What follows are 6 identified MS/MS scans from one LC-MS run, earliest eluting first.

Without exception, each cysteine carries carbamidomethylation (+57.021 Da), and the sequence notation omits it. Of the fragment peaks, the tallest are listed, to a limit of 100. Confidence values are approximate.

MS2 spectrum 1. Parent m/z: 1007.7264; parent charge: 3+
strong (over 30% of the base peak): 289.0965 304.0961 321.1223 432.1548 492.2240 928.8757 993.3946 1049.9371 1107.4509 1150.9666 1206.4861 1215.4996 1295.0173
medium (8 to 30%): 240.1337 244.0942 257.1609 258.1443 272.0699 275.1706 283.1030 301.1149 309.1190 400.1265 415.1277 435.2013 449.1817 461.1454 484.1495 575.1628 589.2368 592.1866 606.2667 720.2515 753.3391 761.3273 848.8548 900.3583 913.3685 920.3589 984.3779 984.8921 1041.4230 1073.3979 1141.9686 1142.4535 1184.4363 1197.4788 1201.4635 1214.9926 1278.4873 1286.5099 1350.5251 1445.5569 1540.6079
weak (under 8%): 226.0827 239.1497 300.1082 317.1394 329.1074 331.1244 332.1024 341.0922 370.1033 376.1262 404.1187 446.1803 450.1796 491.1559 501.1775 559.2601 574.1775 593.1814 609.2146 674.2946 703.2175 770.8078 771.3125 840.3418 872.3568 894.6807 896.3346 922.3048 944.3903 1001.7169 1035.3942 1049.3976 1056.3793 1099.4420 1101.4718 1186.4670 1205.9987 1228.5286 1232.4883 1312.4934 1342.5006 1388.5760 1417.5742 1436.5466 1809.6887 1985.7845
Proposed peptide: MGDQCQSDIECRPNQQCCFNGCQK as its M+1 isotope [99%]
Monoisotopic mass: 3019.1558 Da
Protein match: WAP domain-containing protein (NEMVEDRAFT_v1g113727, A7SCV5)
Peak assignments:
  244.09 internal-DQ
  257.16 y2-H2O
  258.14 y2-NH3
  275.17 y2
  289.10 internal-QC
  301.11 internal-GDQ
  304.10 b3
  317.14 internal-CR
  331.12 internal-QSD
  332.10 internal-NGC
  376.13 internal-CQS
  415.13 b4-NH3
  432.15 b4
  435.20 y3
  446.18 internal-ECR
  461.15 internal-GDQC
  491.16 internal-CQSD
  492.22 y4
  574.18 b5-H2O
  575.16 b5-NH3
  589.24 y5-NH3
  592.19 b5
  606.27 y5
  703.22 b6-NH3
  720.25 b6
  753.34 y6
  770.81 y12++
  771.31 y12++ isotope
  840.34 y13-NH3++
  848.85 y13++
  896.33 y7-NH3
  913.37 y7
  920.36 y14-NH3++
  922.30 b8
  928.88 y14++
  993.39 y15++
  1001.72 prec-NH3+++
  1035.39 b9
  1041.42 y16-NH3++
  1049.94 y16++
  1056.38 y8-NH3
  1073.40 y8
  1107.45 y17++
  1141.97 y18-H2O++
  1142.45 y18-NH3++
  1150.97 y18++
  1184.44 y9-NH3
  1201.46 y9
  1206.00 y19-H2O++
  1206.49 y19-NH3++
  1214.99 y19++
  1215.50 y19++ isotope
  1286.51 y20-NH3++
  1295.02 y20++
  1312.49 y10-NH3
  1350.53 y21-NH3++
  1436.55 y23-NH3++
  1540.61 y12
  1985.78 y15

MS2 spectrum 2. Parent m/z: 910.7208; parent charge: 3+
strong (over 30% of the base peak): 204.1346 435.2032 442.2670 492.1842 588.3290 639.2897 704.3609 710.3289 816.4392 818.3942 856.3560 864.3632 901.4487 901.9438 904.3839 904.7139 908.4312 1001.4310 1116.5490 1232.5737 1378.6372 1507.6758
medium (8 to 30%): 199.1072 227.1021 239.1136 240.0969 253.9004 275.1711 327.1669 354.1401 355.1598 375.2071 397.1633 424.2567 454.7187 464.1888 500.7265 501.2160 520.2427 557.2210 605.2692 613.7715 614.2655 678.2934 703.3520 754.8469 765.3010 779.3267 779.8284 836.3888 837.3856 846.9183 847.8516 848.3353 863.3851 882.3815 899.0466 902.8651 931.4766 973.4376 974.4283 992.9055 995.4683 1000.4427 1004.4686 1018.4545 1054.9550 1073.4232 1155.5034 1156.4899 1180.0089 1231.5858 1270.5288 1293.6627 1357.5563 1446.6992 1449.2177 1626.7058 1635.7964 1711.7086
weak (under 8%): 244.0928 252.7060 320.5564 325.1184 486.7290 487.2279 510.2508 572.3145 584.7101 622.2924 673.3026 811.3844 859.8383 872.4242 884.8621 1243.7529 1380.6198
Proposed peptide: QQDHICVHPEQSDCSPTAGFCAGK as its M+1 isotope [99%]
Monoisotopic mass: 2728.1428 Da
Protein match: Chitin-binding type-2 domain-containing protein (NEMVEDRAFT_v1g198703, A7RL58)
Peak assignments:
  199.11 internal-PT
  204.13 y2
  227.10 internal-PE
  239.11 b2-H2O
  240.10 b2-NH3
  244.09 internal-QD
  275.17 y3
  327.17 internal-PTAG
  354.14 b3-H2O
  355.16 internal-PEQ
  397.16 internal-CVH
  435.20 y4
  454.72 y9++
  492.18 b4-NH3
  500.73 b8-H2O++
  501.22 b8-NH3++
  510.25 internal-HICV
  557.22 internal-PEQSD
  605.27 b5-NH3
  613.77 b10-H2O++
  614.27 b10-NH3++
  622.29 b5
  639.29 y6
  678.29 b11-NH3++
  710.33 y7
  765.30 b6-NH3
  779.33 b13-NH3++
  779.83 b13-NH3++ isotope
  811.38 y8
  847.85 y16-NH3++
  856.36 y16++
  863.39 b7-H2O
  864.36 b7-NH3
  902.87 b15-NH3++
  904.38 prec-H2O+++
  904.71 prec-NH3+++
  908.43 y9
  974.43 y18++
  995.47 y10
  1000.44 b8-H2O
  1001.43 b8-NH3
  1018.45 b8
  1155.50 y11
  1270.53 y12
  1357.56 y13
  1711.71 y16

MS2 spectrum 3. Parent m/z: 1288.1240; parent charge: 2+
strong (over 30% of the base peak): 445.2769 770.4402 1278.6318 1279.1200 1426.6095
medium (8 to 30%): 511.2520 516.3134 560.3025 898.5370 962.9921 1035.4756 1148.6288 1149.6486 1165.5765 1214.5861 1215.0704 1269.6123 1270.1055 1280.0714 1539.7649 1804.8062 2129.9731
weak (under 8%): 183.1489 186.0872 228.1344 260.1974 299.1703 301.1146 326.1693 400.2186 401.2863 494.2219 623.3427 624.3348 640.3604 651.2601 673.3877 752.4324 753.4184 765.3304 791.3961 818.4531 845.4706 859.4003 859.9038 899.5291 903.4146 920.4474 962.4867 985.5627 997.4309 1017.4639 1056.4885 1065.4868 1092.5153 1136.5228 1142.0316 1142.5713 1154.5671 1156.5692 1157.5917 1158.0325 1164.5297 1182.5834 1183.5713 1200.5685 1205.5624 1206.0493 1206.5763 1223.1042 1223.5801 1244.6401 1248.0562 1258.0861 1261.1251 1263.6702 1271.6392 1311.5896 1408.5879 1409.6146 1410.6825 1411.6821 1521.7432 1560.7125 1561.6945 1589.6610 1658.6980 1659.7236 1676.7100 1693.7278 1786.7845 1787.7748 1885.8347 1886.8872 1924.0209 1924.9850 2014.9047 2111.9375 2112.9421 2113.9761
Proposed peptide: EDYKDRIDEFDYSKPLDGQIK as its M+1 isotope [99%]
Monoisotopic mass: 2573.2286 Da
Protein match: succinate dehydrogenase (NEMVEDRAFT_v1g113343, A7SCJ3)
Peak assignments:
  186.09 internal-GQ
  260.20 y2
  299.17 internal-GQI
  301.11 internal-DGQ
  326.17 internal-PLD
  445.28 y4
  494.22 internal-DYSK
  511.25 internal-PLDGQ
  560.30 y5
  624.33 internal-PLDGQI
  651.26 b5
  673.39 y6
  752.43 y7-H2O
  753.42 y7-NH3
  770.44 y7
  898.54 y8
  903.41 b7-NH3
  920.45 b7
  962.49 y16++
  962.99 y16++ isotope
  985.56 y9
  1017.46 b8-H2O
  1035.48 b8
  1056.49 b17-H2O++
  1065.49 b17++
  1136.52 a9
  1148.63 y10
  1156.57 y19-H2O++
  1158.03 b19++
  1164.53 b9
  1165.58 y19++
  1205.56 b20-H2O++
  1206.05 b20-NH3++
  1214.59 b20++
  1223.10 y20++
  1263.67 y11
  1278.63 prec-H2O++
  1279.12 prec-NH3++
  1311.59 b10
  1408.59 b11-H2O
  1426.61 b11
  1521.74 y13-H2O
  1539.76 y13
  1589.66 b12
  1658.70 b13-H2O
  1676.71 b13
  1786.78 b14-H2O
  1787.77 b14-NH3
  1804.81 b14
  2111.94 b17-H2O
  2112.94 b17-NH3
  2129.97 b17

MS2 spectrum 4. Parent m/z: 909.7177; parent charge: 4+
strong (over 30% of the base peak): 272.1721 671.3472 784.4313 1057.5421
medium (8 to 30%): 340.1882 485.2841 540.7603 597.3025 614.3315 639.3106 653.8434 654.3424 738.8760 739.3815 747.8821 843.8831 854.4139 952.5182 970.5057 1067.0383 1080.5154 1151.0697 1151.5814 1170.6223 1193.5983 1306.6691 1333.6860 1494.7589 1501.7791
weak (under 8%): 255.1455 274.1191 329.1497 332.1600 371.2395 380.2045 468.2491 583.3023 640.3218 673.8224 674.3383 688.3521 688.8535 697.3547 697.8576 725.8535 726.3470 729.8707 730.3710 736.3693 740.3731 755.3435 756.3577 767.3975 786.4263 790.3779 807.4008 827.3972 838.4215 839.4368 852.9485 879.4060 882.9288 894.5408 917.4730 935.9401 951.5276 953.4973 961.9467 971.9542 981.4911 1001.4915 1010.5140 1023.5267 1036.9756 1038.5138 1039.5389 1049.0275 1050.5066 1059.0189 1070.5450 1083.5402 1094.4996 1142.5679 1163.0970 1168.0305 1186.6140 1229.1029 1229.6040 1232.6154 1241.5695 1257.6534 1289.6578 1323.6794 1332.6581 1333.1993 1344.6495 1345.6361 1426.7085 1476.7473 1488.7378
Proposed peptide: KNHPYDVPEIISTPIEQGNPAYLSWIGENVPR as its M+2 isotope [99%]
Monoisotopic mass: 3632.8263 Da
Protein match: Protein CutA homolog (NEMVEDRAFT_v1g247162, A7SSM1)
Peak assignments:
  255.15 y2-NH3
  272.17 y2
  274.12 internal-SW
  332.16 internal-PAY
  340.19 internal-PEI
  371.24 y3
  380.20 b3
  468.25 y4-NH3
  485.28 y4
  540.76 b9++
  597.30 b10++
  614.33 y5
  639.31 internal-PIEQGN
  640.32 b5
  653.84 b11++
  654.34 b11++ isotope
  671.35 y6
  688.35 b12-H2O++
  688.85 b12-NH3++
  697.35 b12++
  697.86 b12++ isotope
  738.88 b13-H2O++
  739.38 b13-NH3++
  747.88 b13++
  755.34 b6
  767.40 y7-NH3
  784.43 y7
  852.95 b15++
  854.41 b7
  917.47 b16++
  953.50 y8-NH3
  970.51 y8
  981.49 b17++
  1001.49 b18-NH3++
  1039.54 y9-H2O
  1057.54 y9
  1067.04 b19++
  1070.55 y19++
  1080.52 b9
  1142.57 b21-NH3++
  1151.07 b21++
  1151.58 b21++ isotope
  1170.62 y10
  1193.60 b10
  1232.62 b22++
  1289.66 b11-NH3
  1306.67 b11
  1323.68 b24-H2O++
  1332.66 b24++
  1333.20 y24-H2O++
  1333.69 y11
  1476.75 b13-H2O
  1488.74 y27-H2O++
  1494.76 b13
  1501.78 y13

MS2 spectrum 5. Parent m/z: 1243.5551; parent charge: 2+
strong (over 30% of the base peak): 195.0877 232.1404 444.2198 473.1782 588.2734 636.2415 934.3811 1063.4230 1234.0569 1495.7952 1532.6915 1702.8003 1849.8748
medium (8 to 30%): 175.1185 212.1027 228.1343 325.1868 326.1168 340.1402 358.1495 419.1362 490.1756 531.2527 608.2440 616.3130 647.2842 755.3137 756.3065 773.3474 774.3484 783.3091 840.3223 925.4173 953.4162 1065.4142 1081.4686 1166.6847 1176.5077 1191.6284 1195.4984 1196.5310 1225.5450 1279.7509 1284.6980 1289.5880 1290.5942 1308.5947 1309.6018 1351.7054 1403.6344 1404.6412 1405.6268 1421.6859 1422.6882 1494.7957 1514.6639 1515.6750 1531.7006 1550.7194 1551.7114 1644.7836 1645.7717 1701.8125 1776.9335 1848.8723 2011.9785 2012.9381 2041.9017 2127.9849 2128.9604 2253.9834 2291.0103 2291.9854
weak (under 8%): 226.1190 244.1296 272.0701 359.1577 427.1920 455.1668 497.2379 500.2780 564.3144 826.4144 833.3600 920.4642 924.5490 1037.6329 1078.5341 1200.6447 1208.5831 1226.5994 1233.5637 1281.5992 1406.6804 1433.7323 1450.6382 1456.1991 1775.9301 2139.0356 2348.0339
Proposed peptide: HGYDYFGIQNLIECWGSPDGR as its M+2 isotope [99%]
Monoisotopic mass: 2483.0964 Da
Protein match: Hemicentin-1-like von Willebrand factor A domain-containing protein (NEMVEDRAFT_v1g207416, A7S664)
Peak assignments:
  175.12 y1
  195.09 b2
  228.13 internal-NL
  232.14 y2
  340.14 b3-H2O
  358.15 b3
  427.19 y4-NH3
  444.22 y4
  455.17 b4-H2O
  473.18 b4
  531.25 y5
  588.27 y6
  608.24 a5
  636.24 b5
  755.31 a6
  774.35 y7
  783.31 b6
  840.32 b7
  925.42 a8
  934.38 y8
  953.42 b8
  1063.42 y9
  1081.47 b9
  1176.51 y10
  1233.56 prec-H2O++
  1234.06 prec-H2O++ isotope
  1289.59 y11
  1290.59 b11-H2O
  1308.59 b11
  1309.60 b11 isotope
  1403.63 y12
  1404.64 b12-NH3
  1421.69 b12
  1422.69 b12 isotope
  1514.66 y13-NH3
  1515.68 y13-NH3 isotope
  1531.70 y13
  1532.69 y13 isotope
  1550.72 b13
  1551.71 b13 isotope
  1644.78 y14
  1701.81 y15
  1848.87 y16
  1849.87 y16 isotope
  2291.99 b20-H2O

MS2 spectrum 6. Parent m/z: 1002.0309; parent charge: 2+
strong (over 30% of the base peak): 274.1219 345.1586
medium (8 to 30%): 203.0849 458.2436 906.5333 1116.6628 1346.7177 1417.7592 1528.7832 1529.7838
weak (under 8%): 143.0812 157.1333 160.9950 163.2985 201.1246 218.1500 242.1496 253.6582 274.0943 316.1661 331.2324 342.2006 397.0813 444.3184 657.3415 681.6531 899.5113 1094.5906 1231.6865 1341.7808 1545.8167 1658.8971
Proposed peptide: [Carbamyl]-VMAIQADDPISFLDLLAK [85%]
Monoisotopic mass: 2002.0445 Da
Protein match: Coatomer subunit beta (NEMVEDRAFT_v1g124098, A7SMS0)
Peak assignments:
  143.08 b1
  201.12 y2-NH3
  203.08 internal-MA
  218.15 y2
  242.15 internal-IQ
  274.12 b2
  316.17 internal-MAI
  331.23 y3
  342.20 internal-LDL
  345.16 b3
  444.32 y4
  458.24 b4
  657.34 b6
  906.53 y8
  1116.66 y10
  1231.69 y11
  1346.72 y12
  1417.76 y13
  1528.78 y14-NH3
  1529.78 y14-NH3 isotope
  1545.82 y14
  1658.90 y15

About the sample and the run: Taxon: Nematostella vectensis. Proteins were subjected to digestion with trypsin. Which instrument and fragmentation? Q Exactive and HCD.